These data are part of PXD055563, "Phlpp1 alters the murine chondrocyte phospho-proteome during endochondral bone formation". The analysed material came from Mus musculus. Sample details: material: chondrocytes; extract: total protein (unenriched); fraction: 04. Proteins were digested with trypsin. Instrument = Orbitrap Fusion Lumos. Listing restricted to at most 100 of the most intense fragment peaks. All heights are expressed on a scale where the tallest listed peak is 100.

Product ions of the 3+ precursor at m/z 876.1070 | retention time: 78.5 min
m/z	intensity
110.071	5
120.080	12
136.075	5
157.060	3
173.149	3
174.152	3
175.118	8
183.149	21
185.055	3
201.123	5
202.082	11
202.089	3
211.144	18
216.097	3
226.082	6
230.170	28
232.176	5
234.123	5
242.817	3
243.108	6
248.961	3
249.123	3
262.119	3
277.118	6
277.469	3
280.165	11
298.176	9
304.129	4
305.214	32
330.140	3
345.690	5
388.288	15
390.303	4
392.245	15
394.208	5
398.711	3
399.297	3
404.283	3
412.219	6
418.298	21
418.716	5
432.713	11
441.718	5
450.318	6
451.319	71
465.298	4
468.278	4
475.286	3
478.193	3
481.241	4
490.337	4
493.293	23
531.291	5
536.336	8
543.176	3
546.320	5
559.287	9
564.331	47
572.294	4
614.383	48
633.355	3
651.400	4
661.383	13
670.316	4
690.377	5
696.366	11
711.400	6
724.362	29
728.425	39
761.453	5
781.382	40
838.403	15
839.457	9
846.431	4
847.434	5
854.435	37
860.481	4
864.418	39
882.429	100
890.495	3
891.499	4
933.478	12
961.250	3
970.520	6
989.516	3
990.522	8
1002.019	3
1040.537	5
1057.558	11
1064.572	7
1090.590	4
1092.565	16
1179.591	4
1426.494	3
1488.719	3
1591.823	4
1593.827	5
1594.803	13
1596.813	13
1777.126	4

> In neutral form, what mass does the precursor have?
Evaluating 3 × (m/z − 1.00728) gives 2625.299 Da.

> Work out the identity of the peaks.
  451.32 y1 +K[+304.2071]
  614.38 y2 +Y
  728.43 y3 +N
  970.52 y5 +NQ
  1057.56 y6 +S
  392.25 b1 +[+304.2071]-S
  493.29 b2 +T
  564.33 b3 +A
  724.36 b4 +C[+57.0215]
  781.38 b5 +G
  882.43 b6 +T
  1092.57 b8 +PL
  1179.59 b9 +S
  711.40 y3-NH3
  839.46 y4-NH3
  1040.54 y6-NH3
  475.29 b2-H2O
  546.32 b3-H2O
  864.42 b6-H2O
  465.30 a2
  536.34 a3
  696.37 a4
  854.44 a6
  1064.57 a8
  183.15 internal-PL-CO
  201.12 internal-LS
  202.08 internal-SN
  211.14 internal-PL
  234.12 internal-NF-CO
  243.11 internal-NQ
  249.12 internal-FE-CO
  262.12 internal-NF
  277.12 internal-FE
  280.17 internal-PLS-H2O
  298.18 internal-PLS
  330.14 internal-SNQ
  412.22 internal-PLSN
  478.19 internal-SNFE
  559.29 internal-PLSNF
  120.08 imm. F
  136.08 imm. Y
  305.21 intact tag

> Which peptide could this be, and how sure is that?
#1 [+304.2071]-STAC[+57.0215]GTPLSNFESNQNYK[+304.2071]	99%